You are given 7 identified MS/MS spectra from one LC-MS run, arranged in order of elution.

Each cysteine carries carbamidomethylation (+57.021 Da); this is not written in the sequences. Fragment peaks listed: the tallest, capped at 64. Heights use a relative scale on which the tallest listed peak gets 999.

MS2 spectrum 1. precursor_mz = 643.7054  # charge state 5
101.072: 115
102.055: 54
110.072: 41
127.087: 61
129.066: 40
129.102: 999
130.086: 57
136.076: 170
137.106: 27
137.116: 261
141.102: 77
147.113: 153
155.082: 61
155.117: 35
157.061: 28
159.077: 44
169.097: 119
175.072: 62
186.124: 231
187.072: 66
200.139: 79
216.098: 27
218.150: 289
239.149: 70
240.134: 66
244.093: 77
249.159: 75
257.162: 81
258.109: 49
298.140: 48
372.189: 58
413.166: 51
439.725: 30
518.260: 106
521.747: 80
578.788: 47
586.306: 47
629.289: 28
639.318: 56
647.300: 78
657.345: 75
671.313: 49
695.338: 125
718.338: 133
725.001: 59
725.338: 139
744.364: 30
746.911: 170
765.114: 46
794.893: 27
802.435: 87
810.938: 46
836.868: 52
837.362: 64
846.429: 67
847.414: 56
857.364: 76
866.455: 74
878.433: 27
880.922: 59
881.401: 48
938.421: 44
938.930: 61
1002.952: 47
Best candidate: GKADAGKEGNNPAEN[+0.9840]GDAKTDQAQKAEGAGDAK
ID confidence: 85%
Competing matches: n/a
Ion assignments:
101.072: 115 immonium Q
102.055: 54 immonium E
110.072: 41 ?
127.087: 61 ?
129.066: 40 ?
129.102: 999 y1-H2O
130.086: 57 y1-NH3
136.076: 170 ?
137.106: 27 ?
137.116: 261 ?
141.102: 77 ?
147.113: 153 y1
155.082: 61 ?
155.117: 35 ?
157.061: 28 ?
159.077: 44 ?
169.097: 119 b2-NH3
175.072: 62 ?
186.124: 231 b2
187.072: 66 ?
200.139: 79 y2-H2O
216.098: 27 ?
218.150: 289 y2
239.149: 70 b3-H2O
240.134: 66 b3-NH3
244.093: 77 DAG internal
249.159: 75 ?
257.162: 81 b3
258.109: 49 ADA internal
298.140: 48 PAE internal
372.189: 58 b4
413.166: 51 PAEN[+0.9840] internal
439.725: 30 ?
518.260: 106 y6
521.747: 80 b11(2+)
578.788: 47 y12-NH3(2+)
586.306: 47 ?
629.289: 28 y7-H2O
639.318: 56 ?
647.300: 78 y7
657.345: 75 ?
671.313: 49 ?
695.338: 125 y14(2+)
718.338: 133 y8
725.001: 59 y22(3+)
725.338: 139 y22(3+) iso1
744.364: 30 ?
746.911: 170 ?
765.114: 46 ?
794.893: 27 y16(2+)
802.435: 87 ?
810.938: 46 ?
836.868: 52 ?
837.362: 64 ?
846.429: 67 y9
847.414: 56 ?
857.364: 76 ?
866.455: 74 ?
878.433: 27 ?
880.922: 59 y18(2+)
881.401: 48 ?
938.421: 44 y19(2+)
938.930: 61 y19(2+) iso1
1002.952: 47 y20(2+)

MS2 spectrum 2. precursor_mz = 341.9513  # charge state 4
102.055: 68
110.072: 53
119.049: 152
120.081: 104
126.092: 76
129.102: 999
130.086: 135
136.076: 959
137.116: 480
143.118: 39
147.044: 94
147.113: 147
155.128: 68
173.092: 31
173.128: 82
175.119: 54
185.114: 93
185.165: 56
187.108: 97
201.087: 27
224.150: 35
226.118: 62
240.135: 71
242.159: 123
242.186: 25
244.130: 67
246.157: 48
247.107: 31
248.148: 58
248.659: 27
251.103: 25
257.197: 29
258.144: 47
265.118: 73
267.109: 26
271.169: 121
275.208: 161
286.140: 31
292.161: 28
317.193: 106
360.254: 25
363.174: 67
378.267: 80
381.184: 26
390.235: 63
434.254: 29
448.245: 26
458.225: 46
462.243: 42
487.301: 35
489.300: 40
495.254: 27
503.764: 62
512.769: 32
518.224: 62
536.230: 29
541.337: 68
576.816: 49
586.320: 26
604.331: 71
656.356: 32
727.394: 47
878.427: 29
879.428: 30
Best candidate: VLKEYKDVDKK
ID confidence: 99%
Competing matches: n/a
Ion assignments:
102.055: 68 immonium E
110.072: 53 ?
119.049: 152 ?
120.081: 104 ?
126.092: 76 ?
129.102: 999 y1-H2O
130.086: 135 y1-NH3
136.076: 959 immonium Y
137.116: 480 ?
143.118: 39 ?
147.044: 94 ?
147.113: 147 y1
155.128: 68 ?
173.092: 31 ?
173.128: 82 ?
175.119: 54 ?
185.114: 93 ?
185.165: 56 a2
187.108: 97 y3-NH3(2+)
201.087: 27 ?
224.150: 35 ?
226.118: 62 ?
240.135: 71 ?
242.159: 123 ?
242.186: 25 ?
244.130: 67 ?
246.157: 48 ?
247.107: 31 ?
248.148: 58 ?
248.659: 27 ?
251.103: 25 ?
257.197: 29 y2-H2O
258.144: 47 ?
265.118: 73 ?
267.109: 26 ?
271.169: 121 ?
275.208: 161 y2
286.140: 31 ?
292.161: 28 ?
317.193: 106 ?
360.254: 25 ?
363.174: 67 ?
378.267: 80 ?
381.184: 26 ?
390.235: 63 y3
434.254: 29 ?
448.245: 26 y7(2+)
458.225: 46 KDVD internal
462.243: 42 ?
487.301: 35 ?
489.300: 40 y4
495.254: 27 ?
503.764: 62 y8-H2O(2+)
512.769: 32 y8(2+)
518.224: 62 ?
536.230: 29 EYKD internal
541.337: 68 ?
576.816: 49 y9(2+)
586.320: 26 y5-H2O
604.331: 71 y5
656.356: 32 ?
727.394: 47 ?
878.427: 29 ?
879.428: 30 ?

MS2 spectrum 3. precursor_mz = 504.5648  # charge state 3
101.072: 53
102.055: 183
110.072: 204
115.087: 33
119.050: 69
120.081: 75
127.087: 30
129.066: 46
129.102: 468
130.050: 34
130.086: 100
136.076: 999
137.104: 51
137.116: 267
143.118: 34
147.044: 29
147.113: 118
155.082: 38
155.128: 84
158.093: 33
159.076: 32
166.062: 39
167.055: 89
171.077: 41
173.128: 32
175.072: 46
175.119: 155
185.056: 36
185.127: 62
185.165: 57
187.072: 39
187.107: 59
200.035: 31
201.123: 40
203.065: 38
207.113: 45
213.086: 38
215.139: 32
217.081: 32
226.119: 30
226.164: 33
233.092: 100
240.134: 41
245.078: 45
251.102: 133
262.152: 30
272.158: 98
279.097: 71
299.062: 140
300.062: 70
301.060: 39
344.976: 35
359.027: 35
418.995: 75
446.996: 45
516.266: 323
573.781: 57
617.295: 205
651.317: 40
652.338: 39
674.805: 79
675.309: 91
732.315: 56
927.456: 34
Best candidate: YDSN[+0.9840]SGGEREIQR
ID confidence: 90%
Competing matches: n/a
Ion assignments:
101.072: 53 immonium Q
102.055: 183 immonium E
110.072: 204 ?
115.087: 33 ?
119.050: 69 ?
120.081: 75 ?
127.087: 30 ?
129.066: 46 ?
129.102: 468 ?
130.050: 34 ?
130.086: 100 ?
136.076: 999 immonium Y
137.104: 51 ?
137.116: 267 ?
143.118: 34 ?
147.044: 29 ?
147.113: 118 ?
155.082: 38 ?
155.128: 84 ?
158.093: 33 y1-NH3
159.076: 32 ?
166.062: 39 ?
167.055: 89 ?
171.077: 41 ?
173.128: 32 ?
175.072: 46 ?
175.119: 155 y1
185.056: 36 ?
185.127: 62 ?
185.165: 57 ?
187.072: 39 ?
187.107: 59 ?
200.035: 31 ?
201.123: 40 ?
203.065: 38 ?
207.113: 45 ?
213.086: 38 ?
215.139: 32 ?
217.081: 32 ?
226.119: 30 ?
226.164: 33 ?
233.092: 100 ?
240.134: 41 ?
245.078: 45 ?
251.102: 133 a2
262.152: 30 ?
272.158: 98 ?
279.097: 71 b2
299.062: 140 ?
300.062: 70 ?
301.060: 39 ?
344.976: 35 ?
359.027: 35 ?
418.995: 75 ?
446.996: 45 ?
516.266: 323 y9(2+)
573.781: 57 y10(2+)
617.295: 205 y11(2+)
651.317: 40 ?
652.338: 39 ?
674.805: 79 y12(2+)
675.309: 91 y12(2+) iso1
732.315: 56 ?
927.456: 34 y8-NH3

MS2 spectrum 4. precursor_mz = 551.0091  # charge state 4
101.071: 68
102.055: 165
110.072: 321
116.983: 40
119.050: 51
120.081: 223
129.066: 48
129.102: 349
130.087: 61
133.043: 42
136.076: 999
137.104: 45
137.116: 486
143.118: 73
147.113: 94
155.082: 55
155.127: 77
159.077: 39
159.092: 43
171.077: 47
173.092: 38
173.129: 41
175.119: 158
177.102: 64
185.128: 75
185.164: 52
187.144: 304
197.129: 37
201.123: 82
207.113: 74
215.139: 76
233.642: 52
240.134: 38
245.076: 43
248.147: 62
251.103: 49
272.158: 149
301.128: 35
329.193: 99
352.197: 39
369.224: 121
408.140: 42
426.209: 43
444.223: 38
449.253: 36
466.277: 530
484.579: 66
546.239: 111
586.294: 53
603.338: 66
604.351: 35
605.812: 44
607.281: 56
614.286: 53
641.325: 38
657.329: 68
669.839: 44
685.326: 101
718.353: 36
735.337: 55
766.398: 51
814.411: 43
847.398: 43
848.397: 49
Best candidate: QASRSTAYEDYYYHPPPR
ID confidence: 90%
Competing matches: n/a
Ion assignments:
101.071: 68 a1
102.055: 165 immonium E
110.072: 321 immonium H
116.983: 40 ?
119.050: 51 ?
120.081: 223 ?
129.066: 48 ?
129.102: 349 ?
130.087: 61 ?
133.043: 42 ?
136.076: 999 immonium Y
137.104: 45 ?
137.116: 486 ?
143.118: 73 ?
147.113: 94 ?
155.082: 55 TA-H2O internal
155.127: 77 ?
159.077: 39 AS internal
159.092: 43 ?
171.077: 47 ?
173.092: 38 TA internal
173.129: 41 ?
175.119: 158 y1
177.102: 64 ?
185.128: 75 ?
185.164: 52 ?
187.144: 304 ?
197.129: 37 ?
201.123: 82 ?
207.113: 74 ?
215.139: 76 ?
233.642: 52 y4(2+)
240.134: 38 ?
245.076: 43 ED internal
248.147: 62 ?
251.103: 49 ?
272.158: 149 ?
301.128: 35 YH internal
329.193: 99 ?
352.197: 39 y3-NH3
369.224: 121 y3
408.140: 42 YED internal
426.209: 43 b4-NH3
444.223: 38 ?
449.253: 36 y4-NH3
466.277: 530 y4
484.579: 66 ?
546.239: 111 b10-H2O(2+)
586.294: 53 ?
603.338: 66 y5
604.351: 35 ?
605.812: 44 ?
607.281: 56 ?
614.286: 53 b6-NH3
641.325: 38 ?
657.329: 68 ?
669.839: 44 ?
685.326: 101 b7-NH3
718.353: 36 ?
735.337: 55 ?
766.398: 51 y6
814.411: 43 ?
847.398: 43 b8-H2O
848.397: 49 b8-NH3

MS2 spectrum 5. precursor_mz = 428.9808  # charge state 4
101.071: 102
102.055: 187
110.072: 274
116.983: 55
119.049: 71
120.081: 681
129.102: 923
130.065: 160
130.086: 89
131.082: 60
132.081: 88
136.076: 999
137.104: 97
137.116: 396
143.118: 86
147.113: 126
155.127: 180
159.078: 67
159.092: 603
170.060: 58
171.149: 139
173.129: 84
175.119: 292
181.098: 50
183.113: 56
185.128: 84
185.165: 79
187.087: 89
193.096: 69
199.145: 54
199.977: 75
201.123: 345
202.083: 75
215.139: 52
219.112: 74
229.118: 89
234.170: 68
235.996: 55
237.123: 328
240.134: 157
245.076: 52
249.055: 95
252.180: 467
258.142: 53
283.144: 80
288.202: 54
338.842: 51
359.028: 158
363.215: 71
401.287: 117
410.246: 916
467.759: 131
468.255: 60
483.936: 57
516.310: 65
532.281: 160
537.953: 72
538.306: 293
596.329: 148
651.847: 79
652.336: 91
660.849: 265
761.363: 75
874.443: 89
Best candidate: TYKEKEDFRDLIR
ID confidence: 99%
Competing matches: n/a
Ion assignments:
101.071: 102 ?
102.055: 187 immonium E
110.072: 274 ?
116.983: 55 ?
119.049: 71 ?
120.081: 681 immonium F
129.102: 923 ?
130.065: 160 ?
130.086: 89 ?
131.082: 60 ?
132.081: 88 ?
136.076: 999 immonium Y
137.104: 97 ?
137.116: 396 ?
143.118: 86 ?
147.113: 126 ?
155.127: 180 ?
159.078: 67 ?
159.092: 603 ?
170.060: 58 ?
171.149: 139 ?
173.129: 84 ?
175.119: 292 y1
181.098: 50 ?
183.113: 56 ?
185.128: 84 ?
185.165: 79 ?
187.087: 89 ?
193.096: 69 ?
199.145: 54 ?
199.977: 75 ?
201.123: 345 ?
202.083: 75 ?
215.139: 52 ?
219.112: 74 ?
229.118: 89 ?
234.170: 68 ?
235.996: 55 ?
237.123: 328 a2
240.134: 157 ?
245.076: 52 ?
249.055: 95 ?
252.180: 467 ?
258.142: 53 ?
283.144: 80 ?
288.202: 54 y2
338.842: 51 ?
359.028: 158 ?
363.215: 71 ?
401.287: 117 y3
410.246: 916 y6(2+)
467.759: 131 y7(2+)
468.255: 60 ?
483.936: 57 ?
516.310: 65 y4
532.281: 160 y8(2+)
537.953: 72 y12(3+)
538.306: 293 ?
596.329: 148 y9(2+)
651.847: 79 y10-H2O(2+)
652.336: 91 y10-NH3(2+)
660.849: 265 y10(2+)
761.363: 75 ?
874.443: 89 ?

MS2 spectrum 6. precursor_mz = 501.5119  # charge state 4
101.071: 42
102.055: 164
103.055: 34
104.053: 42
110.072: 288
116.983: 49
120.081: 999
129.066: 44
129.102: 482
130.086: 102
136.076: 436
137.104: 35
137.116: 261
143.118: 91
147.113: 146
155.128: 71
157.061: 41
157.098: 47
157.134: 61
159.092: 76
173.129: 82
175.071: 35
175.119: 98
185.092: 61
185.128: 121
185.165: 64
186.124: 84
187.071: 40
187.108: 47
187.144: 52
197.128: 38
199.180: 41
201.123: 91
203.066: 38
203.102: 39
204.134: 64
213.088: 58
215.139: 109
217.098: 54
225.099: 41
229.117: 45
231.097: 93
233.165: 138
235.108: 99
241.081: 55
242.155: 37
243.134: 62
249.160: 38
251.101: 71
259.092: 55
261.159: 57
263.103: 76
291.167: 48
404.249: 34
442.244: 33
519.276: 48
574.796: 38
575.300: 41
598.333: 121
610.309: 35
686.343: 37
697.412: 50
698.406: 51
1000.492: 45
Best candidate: FLEELGEGKATTAHDLSGK
ID confidence: 99%
Competing matches: n/a
Ion assignments:
101.071: 42 ?
102.055: 164 immonium E
103.055: 34 ?
104.053: 42 ?
110.072: 288 immonium H
116.983: 49 ?
120.081: 999 immonium F
129.066: 44 ?
129.102: 482 y1-H2O
130.086: 102 y1-NH3
136.076: 436 ?
137.104: 35 ?
137.116: 261 ?
143.118: 91 ?
147.113: 146 y1
155.128: 71 ?
157.061: 41 ?
157.098: 47 ?
157.134: 61 ?
159.092: 76 ?
173.129: 82 ?
175.071: 35 ?
175.119: 98 ?
185.092: 61 ?
185.128: 121 ?
185.165: 64 ?
186.124: 84 y2-H2O
187.071: 40 ?
187.108: 47 y2-NH3
187.144: 52 ?
197.128: 38 ?
199.180: 41 ?
201.123: 91 ?
203.066: 38 ?
203.102: 39 ?
204.134: 64 y2
213.088: 58 ?
215.139: 109 ?
217.098: 54 ?
225.099: 41 ?
229.117: 45 ?
231.097: 93 ?
233.165: 138 a2
235.108: 99 ?
241.081: 55 ?
242.155: 37 ?
243.134: 62 y7(3+)
249.160: 38 ?
251.101: 71 ?
259.092: 55 ?
261.159: 57 b2
263.103: 76 ?
291.167: 48 y3
404.249: 34 y4
442.244: 33 ?
519.276: 48 y5
574.796: 38 ?
575.300: 41 ?
598.333: 121 ?
610.309: 35 ?
686.343: 37 y14(2+)
697.412: 50 ?
698.406: 51 ?
1000.492: 45 y10

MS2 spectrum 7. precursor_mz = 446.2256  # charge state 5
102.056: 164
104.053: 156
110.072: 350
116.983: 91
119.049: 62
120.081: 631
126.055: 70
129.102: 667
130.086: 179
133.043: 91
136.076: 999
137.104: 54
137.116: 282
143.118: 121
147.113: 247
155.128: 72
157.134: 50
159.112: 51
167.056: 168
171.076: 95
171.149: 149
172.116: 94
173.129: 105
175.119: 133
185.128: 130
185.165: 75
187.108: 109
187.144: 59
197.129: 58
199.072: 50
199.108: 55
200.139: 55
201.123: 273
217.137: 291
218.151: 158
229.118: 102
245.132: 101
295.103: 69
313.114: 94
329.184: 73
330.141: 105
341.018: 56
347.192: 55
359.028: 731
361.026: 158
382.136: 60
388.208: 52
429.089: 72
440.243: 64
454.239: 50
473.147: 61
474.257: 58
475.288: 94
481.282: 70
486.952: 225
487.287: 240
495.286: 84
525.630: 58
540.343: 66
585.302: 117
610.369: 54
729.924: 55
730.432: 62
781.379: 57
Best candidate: ESNCYDPERVKNFLKEAK
ID confidence: 90%
Competing matches: n/a
Ion assignments:
102.056: 164 a1
104.053: 156 ?
110.072: 350 ?
116.983: 91 ?
119.049: 62 ?
120.081: 631 immonium F
126.055: 70 ?
129.102: 667 y1-H2O
130.086: 179 y1-NH3
133.043: 91 immonium C(cam)
136.076: 999 immonium Y
137.104: 54 ?
137.116: 282 ?
143.118: 121 ?
147.113: 247 y1
155.128: 72 ?
157.134: 50 ?
159.112: 51 ?
167.056: 168 ?
171.076: 95 ?
171.149: 149 ?
172.116: 94 ?
173.129: 105 ?
175.119: 133 ?
185.128: 130 ?
185.165: 75 ?
187.108: 109 ?
187.144: 59 ?
197.129: 58 ?
199.072: 50 b2-H2O
199.108: 55 ?
200.139: 55 y2-H2O
201.123: 273 y2-NH3
217.137: 291 ?
218.151: 158 y2
229.118: 102 ?
245.132: 101 ?
295.103: 69 ?
313.114: 94 b3-H2O
329.184: 73 y3-H2O
330.141: 105 ?
341.018: 56 ?
347.192: 55 y3
359.028: 731 ?
361.026: 158 ?
382.136: 60 ?
388.208: 52 ?
429.089: 72 ?
440.243: 64 ?
454.239: 50 ?
473.147: 61 b4-H2O
474.257: 58 ?
475.288: 94 y4
481.282: 70 ?
486.952: 225 y12(3+)
487.287: 240 y12(3+) iso1
495.286: 84 ?
525.630: 58 ?
540.343: 66 ?
585.302: 117 ?
610.369: 54 PERVK internal
729.924: 55 y12(2+)
730.432: 62 y12(2+) iso1
781.379: 57 ?

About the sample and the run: The sample material stems from Homo sapiens. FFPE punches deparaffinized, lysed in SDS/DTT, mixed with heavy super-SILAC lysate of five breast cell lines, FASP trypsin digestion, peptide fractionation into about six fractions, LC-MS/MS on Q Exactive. Sample conditions: material: breast tumour tissue (FFPE) spiked with super-SILAC mix. Protein digestion was performed with trypsin. Fragmentation was carried out by HCD.